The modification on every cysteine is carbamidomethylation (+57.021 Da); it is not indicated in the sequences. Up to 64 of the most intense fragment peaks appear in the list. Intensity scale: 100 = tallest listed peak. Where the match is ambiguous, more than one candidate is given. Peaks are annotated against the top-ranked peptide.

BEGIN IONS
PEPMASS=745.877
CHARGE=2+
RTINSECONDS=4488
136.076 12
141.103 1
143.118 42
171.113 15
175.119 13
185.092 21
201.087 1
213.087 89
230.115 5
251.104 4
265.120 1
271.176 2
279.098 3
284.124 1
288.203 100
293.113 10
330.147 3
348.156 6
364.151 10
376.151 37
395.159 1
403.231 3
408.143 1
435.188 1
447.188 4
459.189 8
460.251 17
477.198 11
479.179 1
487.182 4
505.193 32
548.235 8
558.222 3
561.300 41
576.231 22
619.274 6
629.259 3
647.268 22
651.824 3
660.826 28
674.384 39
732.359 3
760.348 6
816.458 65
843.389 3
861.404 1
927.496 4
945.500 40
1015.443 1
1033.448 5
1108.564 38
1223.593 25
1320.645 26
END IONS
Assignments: 175.119 y1 +R, 288.203 y2 +I, 403.231 y3 +D, 460.251 y4 +G, 561.300 y5 +T, 674.384 y6 +L, 816.458 y8 +AA, 945.500 y9 +E, 1108.564 y10 +Y, 1223.593 y11 +D, 1320.645 y12 +P, 660.826 y12 2+, 171.113 b2 +AV, 271.176 y2-NH3, 927.496 y9-H2O, 651.824 y12-H2O 2+, 143.118 a2, 185.092 internal PD-CO, 201.087 internal EA, 213.087 internal PD, 251.104 internal DY-CO, 265.120 internal YE-CO, 279.098 internal DY, 293.113 internal YE, 364.151 internal YEA, 376.151 internal PDY, 408.143 internal DYE, 435.188 internal YEAA, 479.179 internal DYEA, 505.193 internal PDYE, 576.231 internal PDYEA, 647.268 internal PDYEAA, 136.076 Imm-Y
Proposed peptides:
1) AVPDYEAALTGDIR (0.99)
PTMs: none; Chemical formula: C65H103N17O23; Calculated monoisotopic mass: 1489.7413 Da; Share of listed intensity explained: 90%; Bonds covered: 11 of 13; Protein match: Glutamyl-tRNA(Gln) amidotransferase subunit A (gatA, A1AZJ4); Protein positions: 246-259; Species: Paracoccus denitrificans; Precursor neutral mass: 1489.739 Da; Residues whose order the peaks leave open: A1-V2

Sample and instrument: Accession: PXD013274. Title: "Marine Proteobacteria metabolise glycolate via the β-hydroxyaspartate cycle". Biological source: Paracoccus denitrificans PD1222. Conditions of this sample: strain: PD1222; material: cells; time: mid-exponential phase; extract: SDS lysate, tryptic peptides (SP3). Peptides were produced with trypsin as the protease. Acquisition was done on Q Exactive.